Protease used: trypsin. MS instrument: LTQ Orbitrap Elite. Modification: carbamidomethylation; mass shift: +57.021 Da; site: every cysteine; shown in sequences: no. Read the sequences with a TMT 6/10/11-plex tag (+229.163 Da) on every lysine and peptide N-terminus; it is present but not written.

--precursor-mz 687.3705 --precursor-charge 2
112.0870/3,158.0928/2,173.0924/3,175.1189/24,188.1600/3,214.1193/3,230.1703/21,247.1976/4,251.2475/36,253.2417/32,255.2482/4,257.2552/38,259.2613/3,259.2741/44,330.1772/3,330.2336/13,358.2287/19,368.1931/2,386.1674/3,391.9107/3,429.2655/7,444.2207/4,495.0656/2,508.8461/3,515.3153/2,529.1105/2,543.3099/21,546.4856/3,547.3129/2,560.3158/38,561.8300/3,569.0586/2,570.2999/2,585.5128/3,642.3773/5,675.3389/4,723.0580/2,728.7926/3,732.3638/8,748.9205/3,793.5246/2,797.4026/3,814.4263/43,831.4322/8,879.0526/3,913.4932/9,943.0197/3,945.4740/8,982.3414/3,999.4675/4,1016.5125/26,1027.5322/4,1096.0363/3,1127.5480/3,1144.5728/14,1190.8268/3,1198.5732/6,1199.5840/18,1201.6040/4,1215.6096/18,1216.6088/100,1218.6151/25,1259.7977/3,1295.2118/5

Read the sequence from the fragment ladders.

Given a precursor m/z of 687.3705 and a charge of 2+, the neutral mass equals 1372.726 Da.

y ions, from the C-terminus, starting at water plus a proton (19.018):
y1 175.1189: +156.1011 = R
y? 560.3158: +385.1969 = a stretch of undetermined residues
y? 675.3389: +115.0231 = D
y? 732.3638: +57.0249 = G
y? 831.4322: +99.0684 = V
y? 945.4740: +114.0418 = N
y? 1016.5125: +71.0385 = A
Subtracting the last y ion from MH+: 357.22 = Q with the terminal +229.16

b ladder, read from the N-terminal end, beginning with a proton (1.007):
b1 358.2287: +357.2214 = Q with the terminal +229.16
b2 429.2655: +71.0368 = A
b3 543.3099: +114.0444 = N
b4 642.3773: +99.0674 = V
b6 814.4263: +172.0490 = possibly D + G
b7 913.4932: +99.0669 = V
b8 1027.5322: +114.0390 = N
Delta (MH+ - H2O - last b): 328.19 = a stretch of undetermined residues

From b 1027.5322, y 175.1189 and the neutral mass: 172.09 = possibly A + T

What the steps support is QANVGDVN{172.09}R; they leave the rest open.

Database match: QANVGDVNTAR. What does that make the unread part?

TA weighs 172.085, for the gap of 172.09.
Whole peptide: calculated 1372.726 Da, measured 1372.726.

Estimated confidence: secure, 99%
Assigned peaks: 112.0870 is Imm-R-17 | 158.0928 is y(1)-17 | 175.1189 is y(1) | 230.1703 is intact tag | 330.1772 is y(3)-17 | 330.2336 is a(1) | 358.2287 is b(1) | 386.1674 is internal NVGD | 429.2655 is b(2) | 444.2207 is y(4)-17 | 515.3153 is a(3) | 543.3099 is b(3) | 560.3158 is y(5) | 642.3773 is b(4) | 675.3389 is y(6) | 732.3638 is y(7) | 797.4026 is b(6)-17 | 814.4263 is b(6) | 831.4322 is y(8) | 913.4932 is b(7) | 945.4740 is y(9) | 1016.5125 is y(10) | 1027.5322 is b(8)